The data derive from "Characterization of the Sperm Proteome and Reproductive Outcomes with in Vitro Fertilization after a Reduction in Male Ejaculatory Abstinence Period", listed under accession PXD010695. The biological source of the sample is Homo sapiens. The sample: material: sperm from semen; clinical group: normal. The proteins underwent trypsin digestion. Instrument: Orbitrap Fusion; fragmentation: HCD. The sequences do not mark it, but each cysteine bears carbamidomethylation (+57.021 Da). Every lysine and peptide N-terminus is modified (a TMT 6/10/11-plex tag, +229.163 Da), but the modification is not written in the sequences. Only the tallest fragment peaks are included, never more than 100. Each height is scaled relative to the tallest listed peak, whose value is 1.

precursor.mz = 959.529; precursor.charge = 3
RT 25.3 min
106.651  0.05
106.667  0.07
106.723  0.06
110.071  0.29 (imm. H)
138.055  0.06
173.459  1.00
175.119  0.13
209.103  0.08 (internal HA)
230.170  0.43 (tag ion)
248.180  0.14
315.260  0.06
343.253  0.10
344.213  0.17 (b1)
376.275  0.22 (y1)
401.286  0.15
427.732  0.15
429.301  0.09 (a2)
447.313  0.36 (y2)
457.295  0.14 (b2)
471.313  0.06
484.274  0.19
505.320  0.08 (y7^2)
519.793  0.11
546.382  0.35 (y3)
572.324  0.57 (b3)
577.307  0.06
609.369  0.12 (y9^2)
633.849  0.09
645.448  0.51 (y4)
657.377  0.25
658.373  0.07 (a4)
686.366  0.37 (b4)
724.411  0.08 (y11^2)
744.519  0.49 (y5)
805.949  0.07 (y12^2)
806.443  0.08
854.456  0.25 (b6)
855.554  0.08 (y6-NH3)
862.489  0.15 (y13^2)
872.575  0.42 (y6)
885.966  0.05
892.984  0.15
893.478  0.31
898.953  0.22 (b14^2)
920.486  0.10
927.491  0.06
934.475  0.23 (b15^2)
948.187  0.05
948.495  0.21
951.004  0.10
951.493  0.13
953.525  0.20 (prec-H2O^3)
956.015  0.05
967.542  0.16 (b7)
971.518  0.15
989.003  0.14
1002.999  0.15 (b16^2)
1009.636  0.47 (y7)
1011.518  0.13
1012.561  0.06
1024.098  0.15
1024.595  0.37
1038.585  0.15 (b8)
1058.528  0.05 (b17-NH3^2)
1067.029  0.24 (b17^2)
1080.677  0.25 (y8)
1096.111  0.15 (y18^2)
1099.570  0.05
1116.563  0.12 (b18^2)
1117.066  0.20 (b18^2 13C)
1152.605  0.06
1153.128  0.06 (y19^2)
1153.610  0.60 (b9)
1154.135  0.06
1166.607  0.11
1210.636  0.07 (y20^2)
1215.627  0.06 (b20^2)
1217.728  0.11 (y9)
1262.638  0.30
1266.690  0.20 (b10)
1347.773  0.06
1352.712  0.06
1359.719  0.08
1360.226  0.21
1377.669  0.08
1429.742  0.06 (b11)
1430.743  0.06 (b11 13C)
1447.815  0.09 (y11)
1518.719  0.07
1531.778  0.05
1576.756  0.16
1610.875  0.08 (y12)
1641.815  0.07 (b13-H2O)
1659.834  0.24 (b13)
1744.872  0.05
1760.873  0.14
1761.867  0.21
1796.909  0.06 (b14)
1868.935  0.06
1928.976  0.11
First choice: NIDNPALADIYTEHAHQVVVAK (confident, 99%)
Calculated monoisotopic mass: 2875.5598 Da
Intensity explained: 58%
Bond coverage: 19 of 21
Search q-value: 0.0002
Protein: WD repeat-containing protein 1 (WDR1, O75083)
Species: Homo sapiens